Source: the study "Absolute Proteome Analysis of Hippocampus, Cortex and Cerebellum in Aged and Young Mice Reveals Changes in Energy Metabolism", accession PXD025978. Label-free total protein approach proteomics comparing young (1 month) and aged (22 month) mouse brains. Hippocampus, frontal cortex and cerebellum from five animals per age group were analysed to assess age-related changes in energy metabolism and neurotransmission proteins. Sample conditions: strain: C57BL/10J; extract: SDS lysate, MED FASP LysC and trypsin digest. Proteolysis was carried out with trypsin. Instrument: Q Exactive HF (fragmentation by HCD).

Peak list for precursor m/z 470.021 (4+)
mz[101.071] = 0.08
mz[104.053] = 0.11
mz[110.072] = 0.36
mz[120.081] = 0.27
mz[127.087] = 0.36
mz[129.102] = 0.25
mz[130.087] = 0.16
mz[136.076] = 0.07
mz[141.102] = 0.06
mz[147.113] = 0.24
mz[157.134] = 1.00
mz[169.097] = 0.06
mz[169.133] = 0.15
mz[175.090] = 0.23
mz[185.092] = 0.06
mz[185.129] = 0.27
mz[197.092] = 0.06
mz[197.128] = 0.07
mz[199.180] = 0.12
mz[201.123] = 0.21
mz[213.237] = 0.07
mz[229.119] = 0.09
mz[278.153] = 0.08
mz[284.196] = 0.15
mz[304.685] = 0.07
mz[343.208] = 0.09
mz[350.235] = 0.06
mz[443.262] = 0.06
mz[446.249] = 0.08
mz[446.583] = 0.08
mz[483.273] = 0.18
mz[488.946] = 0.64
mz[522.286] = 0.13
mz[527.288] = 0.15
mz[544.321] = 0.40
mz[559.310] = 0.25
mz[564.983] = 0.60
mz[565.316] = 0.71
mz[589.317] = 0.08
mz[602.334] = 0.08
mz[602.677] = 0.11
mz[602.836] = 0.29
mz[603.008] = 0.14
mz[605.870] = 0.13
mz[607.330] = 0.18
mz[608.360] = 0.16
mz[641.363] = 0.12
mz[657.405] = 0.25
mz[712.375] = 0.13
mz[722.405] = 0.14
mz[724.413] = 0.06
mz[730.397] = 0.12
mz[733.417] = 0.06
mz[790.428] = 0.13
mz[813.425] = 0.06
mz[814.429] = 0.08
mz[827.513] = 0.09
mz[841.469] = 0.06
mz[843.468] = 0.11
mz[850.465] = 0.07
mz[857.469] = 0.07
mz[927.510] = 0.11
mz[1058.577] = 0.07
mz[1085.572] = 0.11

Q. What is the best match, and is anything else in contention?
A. ALLDMRTLLQNHPRAK - near certain

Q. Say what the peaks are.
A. 101.071 -> immonium Q, 104.053 -> immonium M, 110.072 -> immonium H, 129.102 -> y1-H2O, 130.087 -> y1-NH3, 147.113 -> y1, 157.134 -> a2, 185.129 -> b2, 201.123 -> y2-NH3, 229.119 -> LD internal, 304.685 -> y5++, 488.946 -> y12+++, 527.288 -> y13+++, 564.983 -> y14+++, 565.316 -> y14+++ M+1, 602.677 -> y15+++, 603.008 -> y15+++ M+1, 608.360 -> y5, 722.405 -> y6, 790.428 -> y13++, 850.465 -> y7, 857.469 -> b15-NH3++
Another precursor seems to contribute: LGIIGVVNR/2 at m/z 470.80, with 284.196 -> b3, 544.321 -> y5, 657.405 -> y6, 827.513 -> y8